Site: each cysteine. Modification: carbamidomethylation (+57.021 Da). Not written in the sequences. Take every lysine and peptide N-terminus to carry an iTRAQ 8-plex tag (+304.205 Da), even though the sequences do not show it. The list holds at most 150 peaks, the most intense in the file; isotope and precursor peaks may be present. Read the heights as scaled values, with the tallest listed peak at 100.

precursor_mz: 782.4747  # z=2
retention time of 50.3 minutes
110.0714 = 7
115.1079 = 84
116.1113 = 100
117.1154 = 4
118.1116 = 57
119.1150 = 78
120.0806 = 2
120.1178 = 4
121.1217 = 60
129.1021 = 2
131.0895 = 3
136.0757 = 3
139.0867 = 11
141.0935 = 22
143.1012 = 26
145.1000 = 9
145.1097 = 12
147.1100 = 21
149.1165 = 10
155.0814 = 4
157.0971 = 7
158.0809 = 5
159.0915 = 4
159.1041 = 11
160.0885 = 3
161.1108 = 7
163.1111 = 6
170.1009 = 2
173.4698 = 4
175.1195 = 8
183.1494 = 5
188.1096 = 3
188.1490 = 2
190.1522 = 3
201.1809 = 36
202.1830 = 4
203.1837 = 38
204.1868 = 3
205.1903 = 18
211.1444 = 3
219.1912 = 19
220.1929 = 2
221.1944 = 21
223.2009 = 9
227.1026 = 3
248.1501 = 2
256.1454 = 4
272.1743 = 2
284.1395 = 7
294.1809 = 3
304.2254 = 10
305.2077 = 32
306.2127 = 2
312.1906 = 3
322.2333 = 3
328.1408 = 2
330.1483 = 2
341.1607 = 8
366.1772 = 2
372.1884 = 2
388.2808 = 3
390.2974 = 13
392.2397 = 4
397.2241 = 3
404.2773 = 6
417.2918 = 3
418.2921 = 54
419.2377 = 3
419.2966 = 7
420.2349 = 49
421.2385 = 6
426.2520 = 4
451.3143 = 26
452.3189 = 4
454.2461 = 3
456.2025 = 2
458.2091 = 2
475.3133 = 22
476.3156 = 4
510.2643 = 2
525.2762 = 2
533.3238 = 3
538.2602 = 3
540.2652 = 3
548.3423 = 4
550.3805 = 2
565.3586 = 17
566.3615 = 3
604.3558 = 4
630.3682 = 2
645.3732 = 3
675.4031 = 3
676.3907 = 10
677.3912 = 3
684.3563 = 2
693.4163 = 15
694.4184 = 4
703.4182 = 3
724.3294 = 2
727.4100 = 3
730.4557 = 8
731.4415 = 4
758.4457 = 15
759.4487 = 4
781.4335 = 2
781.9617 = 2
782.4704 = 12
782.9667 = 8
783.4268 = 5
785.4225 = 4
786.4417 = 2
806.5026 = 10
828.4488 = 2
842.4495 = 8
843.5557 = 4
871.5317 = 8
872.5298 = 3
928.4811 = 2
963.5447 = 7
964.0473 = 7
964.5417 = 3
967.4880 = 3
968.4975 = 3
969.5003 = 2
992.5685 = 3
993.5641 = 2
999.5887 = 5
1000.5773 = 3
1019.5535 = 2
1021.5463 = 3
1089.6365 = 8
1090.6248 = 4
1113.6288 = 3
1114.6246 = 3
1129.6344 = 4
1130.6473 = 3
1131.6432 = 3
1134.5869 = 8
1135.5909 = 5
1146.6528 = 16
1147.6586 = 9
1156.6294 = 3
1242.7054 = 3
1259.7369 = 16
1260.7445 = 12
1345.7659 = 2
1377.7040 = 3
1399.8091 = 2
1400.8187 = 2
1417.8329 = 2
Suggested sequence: IGPWIQNK [0.99]
Mods: only the fixed ones
Chemical formula: C59[13C]14H118N18[15N]2O17
Theoretical neutral mass: 1562.9394 Da
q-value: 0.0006
Neutral mass: 1562.935 Da
Cleavage: one end was not made by the enzyme
Order not fixed by the main ion series: none
Ions assigned:
- reporter, 116.1113
- reporter, 115.1079
- reporter, 119.1150
- reporter, 121.1217
- reporter, 118.1116
- b1, 418.2921
- y1, 451.3143
- b2, 475.3133
- y2, 565.3586
- y7, 1146.6528
- b4, 758.4457
- y3, 693.4163
- a1, 390.2974
- precursor 2+, 782.4704
- y4, 806.5026
- y3-NH3, 676.3907
- y7 M+1, 1147.6586
- b5, 871.5317
- a4, 730.4557
- int GPW, 341.1607
- y6, 1089.6365
- precursor 2+ M+1, 782.9667
- b1 M+1, 419.2966
- b6, 999.5887
- y7-NH3, 1129.6344
- W immonium, 159.0915
- b2 M+1, 476.3156
- reporter, 117.1154
- b4 M+1, 759.4487
- reporter, 120.1178
- y3 M+1, 694.4184
- y1 M+1, 452.3189
- y3-H2O, 675.4031
- y7-NH3 M+1, 1130.6473
- b7, 1113.6288
- b5 M+1, 872.5298
- int GPWI, 454.2461
- y7-NH3 M+2, 1131.6432
- y3-NH3 M+1, 677.3912
- y5, 992.5685
- b7 M+1, 1114.6246
- y2 M+1, 566.3615
- int PWI, 397.2241
- y5 M+1, 993.5641
- int PWIQ, 525.2762

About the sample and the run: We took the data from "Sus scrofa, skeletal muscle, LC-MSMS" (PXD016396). This sample is of Sus scrofa domesticus origin. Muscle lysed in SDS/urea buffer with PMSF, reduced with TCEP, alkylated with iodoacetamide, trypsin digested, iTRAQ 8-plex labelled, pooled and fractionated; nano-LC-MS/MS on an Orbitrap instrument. Experimental condition: run type: fraction series; strain: Duroc x Landrace x Large White crossbred; material: longissimus dorsi skeletal muscle; multiplexed diets: control (1.31% lysine), lysine deficiency (0.83% lysine), lysine rescue, pooled reference; fraction: 8. The protease here was trypsin. Mass spectrometer: Orbitrap Fusion. Fragmentation method: HCD.